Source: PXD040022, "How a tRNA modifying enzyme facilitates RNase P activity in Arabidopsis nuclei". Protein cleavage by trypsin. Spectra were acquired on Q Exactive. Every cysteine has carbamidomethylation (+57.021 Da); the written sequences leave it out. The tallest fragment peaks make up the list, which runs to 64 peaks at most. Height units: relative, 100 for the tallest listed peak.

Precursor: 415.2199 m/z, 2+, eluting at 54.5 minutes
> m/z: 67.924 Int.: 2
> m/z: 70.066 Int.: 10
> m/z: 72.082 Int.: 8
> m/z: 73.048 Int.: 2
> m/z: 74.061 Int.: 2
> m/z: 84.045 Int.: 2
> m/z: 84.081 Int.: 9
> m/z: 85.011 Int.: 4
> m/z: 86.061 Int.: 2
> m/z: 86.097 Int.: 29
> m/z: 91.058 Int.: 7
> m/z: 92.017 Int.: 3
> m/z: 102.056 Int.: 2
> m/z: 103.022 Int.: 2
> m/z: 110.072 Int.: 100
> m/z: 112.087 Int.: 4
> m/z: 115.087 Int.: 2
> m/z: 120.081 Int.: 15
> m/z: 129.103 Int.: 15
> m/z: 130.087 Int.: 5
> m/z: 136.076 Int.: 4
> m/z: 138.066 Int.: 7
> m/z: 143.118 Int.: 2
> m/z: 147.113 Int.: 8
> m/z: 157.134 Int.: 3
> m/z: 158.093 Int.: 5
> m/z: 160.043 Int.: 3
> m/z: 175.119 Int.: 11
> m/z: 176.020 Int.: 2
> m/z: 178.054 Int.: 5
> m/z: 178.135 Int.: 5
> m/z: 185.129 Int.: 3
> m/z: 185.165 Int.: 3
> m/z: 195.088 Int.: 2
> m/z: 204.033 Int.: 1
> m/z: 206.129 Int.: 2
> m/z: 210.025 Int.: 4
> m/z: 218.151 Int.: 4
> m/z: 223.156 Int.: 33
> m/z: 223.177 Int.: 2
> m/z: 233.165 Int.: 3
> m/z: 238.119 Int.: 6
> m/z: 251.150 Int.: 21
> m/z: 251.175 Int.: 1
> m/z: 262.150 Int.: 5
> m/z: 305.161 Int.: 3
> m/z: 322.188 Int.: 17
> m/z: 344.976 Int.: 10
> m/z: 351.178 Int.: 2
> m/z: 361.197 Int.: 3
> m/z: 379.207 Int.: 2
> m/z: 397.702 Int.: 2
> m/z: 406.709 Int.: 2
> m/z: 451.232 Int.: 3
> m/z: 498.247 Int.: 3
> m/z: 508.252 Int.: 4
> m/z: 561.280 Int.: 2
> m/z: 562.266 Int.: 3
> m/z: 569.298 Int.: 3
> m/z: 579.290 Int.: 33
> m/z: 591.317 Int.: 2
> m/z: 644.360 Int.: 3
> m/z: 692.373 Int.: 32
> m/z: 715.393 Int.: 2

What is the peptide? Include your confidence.
AIHEGFR
Certainty: 0.95
Other contenders: none

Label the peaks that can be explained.
84.045	Imm-E-H2O
86.097	Imm-L/I
102.056	Imm-E
110.072	Imm-H
112.087	Imm-R-NH3
120.081	Imm-F
157.134	a2+
158.093	y1-NH3+
175.119	y1+
185.129	b2+
305.161	y2-NH3+
322.188	b3+
361.197	y3-H2O+
379.207	y3+
406.709	parent-NH3++
451.232	b4+
508.252	b5+

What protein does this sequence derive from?
WAT1-related protein At3g18200 isoform X1 (LOC107765414, A0A1S3XI69, Nicotiana tabacum), residues 142 to 148.

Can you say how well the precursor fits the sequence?
The error is +1.2 ppm relative to the theoretical m/z of 415.2194.

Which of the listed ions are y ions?
y1 and y3.